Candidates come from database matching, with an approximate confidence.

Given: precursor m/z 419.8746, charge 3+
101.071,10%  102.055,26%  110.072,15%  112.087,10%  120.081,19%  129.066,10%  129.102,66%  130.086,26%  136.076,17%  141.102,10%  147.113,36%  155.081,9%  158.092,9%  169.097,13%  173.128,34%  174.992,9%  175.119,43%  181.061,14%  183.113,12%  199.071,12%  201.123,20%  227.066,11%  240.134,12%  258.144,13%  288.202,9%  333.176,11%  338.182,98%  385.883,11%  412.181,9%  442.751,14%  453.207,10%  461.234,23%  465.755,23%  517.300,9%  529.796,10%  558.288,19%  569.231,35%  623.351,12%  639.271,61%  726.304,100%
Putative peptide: EDEGRLPGAGEK
Match confidence: probable, 90%
Modified residues: none
Monoisotopic mass: 1256.5997 Da
Precursor mass error: +1.8 ppm
Neutral mass: 1256.602 Da
Order not fixed by the main ion series: E1-E3, G4-L6, G8-A9, G10-E11
Fragment annotation: 129.102 (y1-H2O+) | 147.113 (y1+) | 569.231 (b5-H2O+) | 130.086 (y1-NH3+) | 102.055 (a1+) | 461.234 (y5+) | 558.288 (y6+) | 442.751 (y9++) | 258.144 (y2-H2O+) | 333.176 (y3+) | 227.066 (b2-H2O+) | 112.087 (imm(R-NH3)) | 412.181 (internal-PGAGE)

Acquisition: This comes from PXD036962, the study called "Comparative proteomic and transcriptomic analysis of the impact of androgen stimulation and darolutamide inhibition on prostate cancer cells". Derived from Homo sapiens. Experimental condition: strain: VCaP; material: prostate cancer cell line. enzyme=trypsin. Instrument: Q Exactive Plus; fragmentation: HCD.